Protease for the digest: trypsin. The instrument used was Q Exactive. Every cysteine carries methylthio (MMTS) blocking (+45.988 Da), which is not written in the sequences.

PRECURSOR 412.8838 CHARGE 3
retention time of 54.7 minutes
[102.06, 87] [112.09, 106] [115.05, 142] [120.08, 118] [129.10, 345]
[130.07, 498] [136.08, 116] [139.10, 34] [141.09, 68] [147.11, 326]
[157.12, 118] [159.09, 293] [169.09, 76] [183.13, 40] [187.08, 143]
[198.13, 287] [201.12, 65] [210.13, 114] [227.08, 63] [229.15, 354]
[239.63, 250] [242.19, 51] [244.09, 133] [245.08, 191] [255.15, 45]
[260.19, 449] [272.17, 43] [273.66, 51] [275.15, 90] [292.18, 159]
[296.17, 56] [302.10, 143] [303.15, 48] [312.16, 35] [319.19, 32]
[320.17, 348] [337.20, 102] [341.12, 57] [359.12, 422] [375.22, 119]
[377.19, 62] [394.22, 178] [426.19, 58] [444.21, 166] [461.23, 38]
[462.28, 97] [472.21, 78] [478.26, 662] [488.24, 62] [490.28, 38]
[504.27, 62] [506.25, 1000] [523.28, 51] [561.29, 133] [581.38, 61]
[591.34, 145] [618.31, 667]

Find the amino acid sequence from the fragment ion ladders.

With m/z 412.8838 and charge 3+, the precursor has a neutral mass of 1235.630 Da.

The y-ion series, read from the C-terminus, with a start of 19.018 (water plus a proton):
y1 147.11: +128.09 = K
y2 260.19: +113.08 = L/I
y3 375.22: +115.03 = D
y4 504.27: +129.05 = E
y5 561.29: +57.02 = G
y6 618.31: +57.02 = G
Step from the last y ion to MH+: 618.33 = an unread stretch

b ladder as read from the N-terminus, with a proton (1.007) as the base:
b2 320.17: +319.16 = tentatively R + Y, order unknown
b3 506.25: +186.08 = W

Joining the ladders at b 506.25 and y 618.31: 113.08 = L/I

Together the steps give {319.16}WLGGEDLK, with each open stretch written as its mass. I and L are not distinguished.

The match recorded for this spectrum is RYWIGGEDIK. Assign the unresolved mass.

RY accounts for the 319.16 gap (calc. 319.164).
The peptide's calculated mass is 1235.630 Da.

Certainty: almost certain
Fragment assignments: y1 147.11, y2 260.19, y3 375.22, y4 504.27, y5 561.29, y6 618.31, b2 320.17, b3 506.25, y1-H2O 129.10, y2-H2O 242.19, b2-NH3 303.15, b3-H2O 488.24, a2 292.18, a3 478.26, int(GGE) 244.09, int(GGED) 359.12, immonium E 102.06, immonium R-NH3 112.09, immonium Y 136.08, immonium W 159.09